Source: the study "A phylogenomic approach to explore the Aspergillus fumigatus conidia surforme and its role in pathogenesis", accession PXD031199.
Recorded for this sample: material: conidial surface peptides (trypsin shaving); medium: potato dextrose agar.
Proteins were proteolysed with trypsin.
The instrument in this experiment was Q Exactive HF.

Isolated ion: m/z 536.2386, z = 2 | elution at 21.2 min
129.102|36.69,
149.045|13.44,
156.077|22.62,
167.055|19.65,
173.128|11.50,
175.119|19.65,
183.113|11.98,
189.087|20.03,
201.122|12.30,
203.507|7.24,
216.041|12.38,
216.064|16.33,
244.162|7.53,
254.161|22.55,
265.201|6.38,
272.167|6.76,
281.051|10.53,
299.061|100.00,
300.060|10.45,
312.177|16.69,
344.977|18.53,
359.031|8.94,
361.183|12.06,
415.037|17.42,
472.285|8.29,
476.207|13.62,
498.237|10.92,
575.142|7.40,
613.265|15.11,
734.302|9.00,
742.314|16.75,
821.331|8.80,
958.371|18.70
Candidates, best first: {"LSEEDADRH": 0.99}
Modifications: none; Formula: C42H66N14O19; Theoretical neutral mass: 1070.4629 Da; Intensity explained: 25%; Bonds covered: 7 of 8; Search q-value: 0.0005; Cleavage: one end was not made by the enzyme
Ions assigned: 156.077 y1, 958.371 y8, 742.314 y6, 312.177 y2, 613.265 y5, 201.122 b2, 183.113 b2-H2O, 173.128 a2, 498.237 y4